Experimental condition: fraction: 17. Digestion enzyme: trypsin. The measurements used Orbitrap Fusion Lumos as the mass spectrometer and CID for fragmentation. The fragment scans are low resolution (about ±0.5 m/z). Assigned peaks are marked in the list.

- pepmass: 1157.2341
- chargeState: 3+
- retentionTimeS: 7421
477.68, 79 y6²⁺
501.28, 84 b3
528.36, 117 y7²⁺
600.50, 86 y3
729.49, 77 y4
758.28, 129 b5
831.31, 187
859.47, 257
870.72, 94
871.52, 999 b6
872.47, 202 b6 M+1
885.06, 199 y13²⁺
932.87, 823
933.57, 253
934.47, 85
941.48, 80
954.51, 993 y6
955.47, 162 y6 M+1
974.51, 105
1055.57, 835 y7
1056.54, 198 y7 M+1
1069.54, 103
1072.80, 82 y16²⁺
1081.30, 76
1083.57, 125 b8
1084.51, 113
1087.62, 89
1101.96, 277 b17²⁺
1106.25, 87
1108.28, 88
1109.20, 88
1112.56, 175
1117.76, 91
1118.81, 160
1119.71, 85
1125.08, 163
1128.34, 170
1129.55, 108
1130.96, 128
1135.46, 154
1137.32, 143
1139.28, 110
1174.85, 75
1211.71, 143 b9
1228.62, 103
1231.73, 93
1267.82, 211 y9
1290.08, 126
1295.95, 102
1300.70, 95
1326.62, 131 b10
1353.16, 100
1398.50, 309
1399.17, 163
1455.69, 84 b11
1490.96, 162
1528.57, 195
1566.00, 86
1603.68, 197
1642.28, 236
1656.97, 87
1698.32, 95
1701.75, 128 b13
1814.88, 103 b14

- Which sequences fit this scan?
  [+229.1629]-VGDQELPDQDEMDLSDWLVTPQESHK[+229.1629]
Probability correct: 99%

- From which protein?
  Nuclear receptor coactivator 4 (NCOA4, Q13772), residues 288 to 313.